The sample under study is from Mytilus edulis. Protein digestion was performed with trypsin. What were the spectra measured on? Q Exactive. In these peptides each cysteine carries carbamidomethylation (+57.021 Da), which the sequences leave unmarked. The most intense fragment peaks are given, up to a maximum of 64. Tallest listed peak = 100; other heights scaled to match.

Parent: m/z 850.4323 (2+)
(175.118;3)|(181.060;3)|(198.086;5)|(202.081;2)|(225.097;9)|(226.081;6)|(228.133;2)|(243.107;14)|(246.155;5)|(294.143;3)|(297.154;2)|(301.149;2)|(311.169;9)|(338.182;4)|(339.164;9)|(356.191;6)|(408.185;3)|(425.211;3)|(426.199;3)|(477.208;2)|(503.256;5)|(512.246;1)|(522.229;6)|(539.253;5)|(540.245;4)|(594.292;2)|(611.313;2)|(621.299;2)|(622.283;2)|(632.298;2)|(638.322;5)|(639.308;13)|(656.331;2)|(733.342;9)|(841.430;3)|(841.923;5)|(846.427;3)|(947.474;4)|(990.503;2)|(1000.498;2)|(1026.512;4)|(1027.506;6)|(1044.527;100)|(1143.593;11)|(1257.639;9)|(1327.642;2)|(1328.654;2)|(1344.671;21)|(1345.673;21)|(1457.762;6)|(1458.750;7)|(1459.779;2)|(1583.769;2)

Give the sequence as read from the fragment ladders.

The 2+ precursor ion, m/z 850.4323, has neutral mass 1698.850 Da.

Start at 19.018 (water plus a proton) and follow the y series from the C-terminus:
y1 175.118: +156.100 = R
y2 246.155: +71.037 = A
y4 503.256: +257.101 = a mass that would fit A + W, or C(+57.02) + P, or E + Q
y5 632.298: +129.042 = E
y6 733.342: +101.044 = T
y7 846.427: +113.085 = L/I
y8 947.474: +101.047 = T
y9 1044.527: +97.053 = P
y10 1143.593: +99.066 = V
y11 1257.639: +114.046 = N
y12 1344.671: +87.032 = S
y13 1457.762: +113.091 = L/I
Delta mass, final y ion to intact peptide (MH+): 242.10 = a mass that would fit N + Q

Here is the b series, read from the N-terminus and starting from a proton (1.007):
b2 243.107: +242.100 = a mass that would fit N + Q
b3 356.191: +113.084 = L/I
b(n) 656.331: +300.140 = a mass that would fit H + Y, or N + W

These singly charged ions give only part of the sequence: <242.100>LSNVPTLTE<257.101>AR. Leu and Ile weigh the same, so both are written L.

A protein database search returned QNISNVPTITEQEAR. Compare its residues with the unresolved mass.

QN accounts for the 242.100 gap (calc. 242.102).
QE accounts for the 257.101 gap (calc. 257.101).
The whole peptide comes to 1698.854 Da, against 1698.850 measured.

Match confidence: 99%
Annotation: 175.118 = y1 | 202.081 = int(SN) | 225.097 = b2-H2O | 226.081 = b2-NH3 | 228.133 = int(NI) | 243.107 = b2 | 246.155 = y2 | 301.149 = int(SNV) | 311.169 = int(NVP) | 338.182 = b3-H2O | 339.164 = b3-NH3 | 356.191 = b3 | 425.211 = b4-H2O | 426.199 = b4-NH3 | 503.256 = y4 | 539.253 = b5-H2O | 632.298 = y5 | 638.322 = b6-H2O | 639.308 = b6-NH3 | 656.331 = b6 | 733.342 = y6 | 841.430 = parent-H2O^2+ | 841.923 = parent-NH3^2+ | 846.427 = y7 | 947.474 = y8 | 1026.512 = y9-H2O | 1027.506 = y9-NH3 | 1044.527 = y9 | 1143.593 = y10 | 1257.639 = y11 | 1327.642 = y12-NH3 | 1328.654 = y12-NH3 iso1 | 1344.671 = y12 | 1345.673 = y12 iso1 | 1457.762 = y13